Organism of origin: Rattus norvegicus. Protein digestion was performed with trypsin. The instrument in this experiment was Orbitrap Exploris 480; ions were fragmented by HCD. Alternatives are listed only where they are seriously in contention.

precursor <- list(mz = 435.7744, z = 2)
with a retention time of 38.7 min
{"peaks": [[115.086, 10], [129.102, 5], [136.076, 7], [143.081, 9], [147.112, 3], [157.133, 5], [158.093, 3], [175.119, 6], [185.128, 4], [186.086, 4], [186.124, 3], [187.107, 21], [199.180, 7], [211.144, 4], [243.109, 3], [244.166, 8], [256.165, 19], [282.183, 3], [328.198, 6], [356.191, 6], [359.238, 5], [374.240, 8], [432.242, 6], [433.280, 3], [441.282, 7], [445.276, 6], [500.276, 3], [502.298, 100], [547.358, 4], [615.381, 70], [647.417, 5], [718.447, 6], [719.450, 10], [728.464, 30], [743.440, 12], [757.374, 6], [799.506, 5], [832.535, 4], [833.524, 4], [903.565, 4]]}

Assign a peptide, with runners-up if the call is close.
AALLGAGGLK
Conf.: almost certain

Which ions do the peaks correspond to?
115.086 a2
129.102 y1-H2O
143.081 b2
147.112 y1
157.133 internal-AL-CO
185.128 internal-AL
186.086 internal-GAG
243.109 internal-GAGG
256.165 b3
374.240 y4
445.276 y5
502.298 y6
615.381 y7
728.464 y8
799.506 y9

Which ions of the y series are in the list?
y1, y4, y5, y6, y7, y8 and y9.

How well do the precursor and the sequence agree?
Taking 435.7740 as the calculated m/z, the error equals +0.9 ppm.

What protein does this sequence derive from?
Death-associated protein kinase 3 (Dapk3, O88764), residues 396 to 405.

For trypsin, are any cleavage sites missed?
No missed sites.